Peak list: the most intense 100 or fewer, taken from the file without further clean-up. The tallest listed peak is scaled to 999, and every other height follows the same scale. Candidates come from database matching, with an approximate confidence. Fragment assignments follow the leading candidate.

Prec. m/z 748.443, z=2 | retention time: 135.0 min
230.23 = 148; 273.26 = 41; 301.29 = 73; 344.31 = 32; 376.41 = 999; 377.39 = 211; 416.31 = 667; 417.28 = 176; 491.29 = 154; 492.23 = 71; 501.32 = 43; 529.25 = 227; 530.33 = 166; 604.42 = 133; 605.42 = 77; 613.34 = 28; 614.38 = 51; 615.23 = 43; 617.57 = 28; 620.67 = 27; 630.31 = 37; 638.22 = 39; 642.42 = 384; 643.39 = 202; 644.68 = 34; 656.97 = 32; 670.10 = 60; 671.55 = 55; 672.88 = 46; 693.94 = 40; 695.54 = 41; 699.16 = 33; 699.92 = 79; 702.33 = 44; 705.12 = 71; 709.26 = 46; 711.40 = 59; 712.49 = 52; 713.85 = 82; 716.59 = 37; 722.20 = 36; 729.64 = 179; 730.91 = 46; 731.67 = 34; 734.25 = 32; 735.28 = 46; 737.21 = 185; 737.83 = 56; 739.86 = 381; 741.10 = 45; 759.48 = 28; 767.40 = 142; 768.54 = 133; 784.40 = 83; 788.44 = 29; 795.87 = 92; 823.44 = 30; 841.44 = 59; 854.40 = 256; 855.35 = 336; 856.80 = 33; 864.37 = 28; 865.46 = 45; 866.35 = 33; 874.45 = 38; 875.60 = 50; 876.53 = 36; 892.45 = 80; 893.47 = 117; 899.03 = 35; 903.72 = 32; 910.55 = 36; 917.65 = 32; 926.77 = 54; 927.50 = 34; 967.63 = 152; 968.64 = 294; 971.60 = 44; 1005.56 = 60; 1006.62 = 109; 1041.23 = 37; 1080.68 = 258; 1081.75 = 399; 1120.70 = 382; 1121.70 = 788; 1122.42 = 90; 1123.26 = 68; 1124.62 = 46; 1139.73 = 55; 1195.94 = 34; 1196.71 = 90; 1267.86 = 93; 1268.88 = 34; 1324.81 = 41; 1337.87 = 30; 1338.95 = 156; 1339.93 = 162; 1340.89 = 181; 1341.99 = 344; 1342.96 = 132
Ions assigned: y1 = 376.41 | y2 = 491.29 | y3 = 604.42 | y4 = 767.40 | y5 = 854.40 | y6 = 967.63 | y7 = 1080.68 | b1 = 301.29 | b2 = 416.31 | b3 = 529.25 | b4 = 642.42 | b5 = 729.64 | b6 = 892.45 | b7 = 1005.56 | b8 = 1120.70 | b5-H2O = 711.40 | b6-H2O = 874.45 | a1 = 273.26 | a3 = 501.32 | p-H2O++ = 739.86 | y1 isotope = 377.39 | b2 isotope = 417.28 | b4 isotope = 643.39
Top candidate: [+229.1629]-ADLLSYLDK[+229.1629]
Probability: 0.99
Chemical formula: C63[13C]8H116N12[15N]2O20; Share of listed intensity explained: 45%; Bonds covered: 8 of 8; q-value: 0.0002; Protein: GTP cyclohydrolase 1 type 2 (PAPYR_2829, A0ABQ8UP69); Location: 11-19; Taxon: Paratrimastix pyriformis; Neutral mass: 1494.871 Da; Order not shown by the fragments: none

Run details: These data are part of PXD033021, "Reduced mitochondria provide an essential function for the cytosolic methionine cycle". The material is from Paratrimastix pyriformis. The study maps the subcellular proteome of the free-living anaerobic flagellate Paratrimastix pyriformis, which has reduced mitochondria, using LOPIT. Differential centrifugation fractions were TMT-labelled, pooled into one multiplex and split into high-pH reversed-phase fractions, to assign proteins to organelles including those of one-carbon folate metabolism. Sample conditions: material: cells; tmt channels: differential centrifugation subcellular fractions (LOPIT). enzyme=trypsin. Fragmentation was carried out by CID, with Orbitrap Fusion as the instrument. Fragment masses are of low resolution, good to about 0.5 m/z.